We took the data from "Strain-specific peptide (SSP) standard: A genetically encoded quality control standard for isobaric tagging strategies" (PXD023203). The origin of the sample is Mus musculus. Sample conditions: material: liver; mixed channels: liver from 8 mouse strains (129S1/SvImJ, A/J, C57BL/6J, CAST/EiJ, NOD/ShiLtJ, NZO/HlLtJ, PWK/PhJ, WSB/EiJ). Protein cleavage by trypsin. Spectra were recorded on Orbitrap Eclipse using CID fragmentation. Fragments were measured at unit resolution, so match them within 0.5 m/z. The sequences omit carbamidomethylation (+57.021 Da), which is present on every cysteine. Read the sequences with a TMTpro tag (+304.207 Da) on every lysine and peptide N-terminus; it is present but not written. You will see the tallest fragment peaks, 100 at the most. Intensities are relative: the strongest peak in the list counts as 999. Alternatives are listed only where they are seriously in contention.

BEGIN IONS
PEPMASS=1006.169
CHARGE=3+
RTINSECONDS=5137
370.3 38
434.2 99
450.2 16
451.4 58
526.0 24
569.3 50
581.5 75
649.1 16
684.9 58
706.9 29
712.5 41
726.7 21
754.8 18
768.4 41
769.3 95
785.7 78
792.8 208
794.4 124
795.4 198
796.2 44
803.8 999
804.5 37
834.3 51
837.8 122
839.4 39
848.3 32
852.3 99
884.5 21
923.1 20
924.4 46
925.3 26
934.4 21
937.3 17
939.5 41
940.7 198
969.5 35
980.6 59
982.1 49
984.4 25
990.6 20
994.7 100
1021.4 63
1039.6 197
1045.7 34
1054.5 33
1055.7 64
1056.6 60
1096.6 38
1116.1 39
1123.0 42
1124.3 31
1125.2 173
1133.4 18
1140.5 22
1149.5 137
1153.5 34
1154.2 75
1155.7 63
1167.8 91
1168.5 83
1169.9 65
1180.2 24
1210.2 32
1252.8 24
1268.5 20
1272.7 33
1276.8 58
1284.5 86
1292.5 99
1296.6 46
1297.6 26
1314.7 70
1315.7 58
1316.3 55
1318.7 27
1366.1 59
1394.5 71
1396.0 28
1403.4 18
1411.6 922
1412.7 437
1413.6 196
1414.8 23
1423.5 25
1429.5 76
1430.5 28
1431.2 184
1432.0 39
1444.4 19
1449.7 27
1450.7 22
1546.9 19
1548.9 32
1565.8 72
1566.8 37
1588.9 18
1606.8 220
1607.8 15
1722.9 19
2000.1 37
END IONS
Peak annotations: [(451.4, "y1"), (712.5, "y3"), (769.3, "y4"), (940.7, "y6"), (1054.5, "y7"), (1167.8, "y8"), (1314.7, "y9"), (726.7, "y10 2+"), (803.8, "y12 2+"), (1292.5, "y20 2+"), (434.2, "b1"), (1149.5, "b7"), (1296.6, "b8"), (1411.6, "b9"), (1565.8, "b11"), (982.1, "b14 2+"), (852.3, "b12 2+ or y13-H2O 2+"), (1297.6, "b8 isotope"), (1315.7, "y9 isotope"), (1412.7, "b9 isotope"), (1566.8, "b11 isotope")]
Top hit: EFPNPEMFDPGHFLNGNGNFK
P(correct): 0.99
PTMs: only the fixed ones | Chemical formula: C126[13C]14H200N30[15N]4O38S | Monoisotopic mass: 3015.4835 Da | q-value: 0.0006 | Residues whose order the peaks leave open: F2-M7, P10-G11, G16-N17, N19-F20